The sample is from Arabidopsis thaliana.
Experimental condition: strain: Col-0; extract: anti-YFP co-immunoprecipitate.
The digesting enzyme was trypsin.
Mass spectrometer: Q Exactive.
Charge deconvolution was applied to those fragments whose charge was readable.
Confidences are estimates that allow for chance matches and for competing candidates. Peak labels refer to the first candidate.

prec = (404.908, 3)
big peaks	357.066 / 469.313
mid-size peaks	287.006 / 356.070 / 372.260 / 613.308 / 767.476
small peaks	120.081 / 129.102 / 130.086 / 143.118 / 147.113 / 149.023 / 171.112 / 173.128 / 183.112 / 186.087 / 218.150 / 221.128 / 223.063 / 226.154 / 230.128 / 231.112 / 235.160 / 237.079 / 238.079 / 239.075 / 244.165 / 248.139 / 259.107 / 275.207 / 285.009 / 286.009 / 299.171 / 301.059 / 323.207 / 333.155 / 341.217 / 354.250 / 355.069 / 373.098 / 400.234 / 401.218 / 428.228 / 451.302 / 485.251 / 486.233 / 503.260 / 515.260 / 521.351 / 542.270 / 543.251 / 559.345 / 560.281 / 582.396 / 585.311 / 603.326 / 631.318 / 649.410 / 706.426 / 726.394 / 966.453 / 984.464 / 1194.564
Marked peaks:
  147.113 y1 +K
  275.207 y2 +K
  372.260 y3 +P
  469.313 y4 +P
  235.160 y4²⁺
  582.396 y5 +L
  767.476 y8 +GGA
  333.155 b3 +QFG
  503.260 b5 +IG
  560.281 b6 +G
  631.318 b7 +A
  129.102 y1-H2O
  130.086 y1-NH3
  354.250 y3-H2O
  451.302 y4-H2O
  259.107 b2-NH3
  428.228 b4-H2O
  485.251 b5-H2O
  486.233 b5-NH3
  542.270 b6-H2O
  543.251 b6-NH3
  613.308 b7-H2O
  726.394 b8-H2O
  248.139 a2
  603.326 a7
  143.118 internal-GI-CO
  171.112 internal-GI
  186.087 internal-GGA
  226.154 internal-PK
  299.171 internal-IGGA
  323.207 internal-PPK
  120.081 immonium F
Proposed peptide: QFGIGGALPPKK
Chance of being right: 99%
Mods: none
Calculated mass: 1211.7026 Da
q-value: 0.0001
Stretches of unproven order: Q1-G3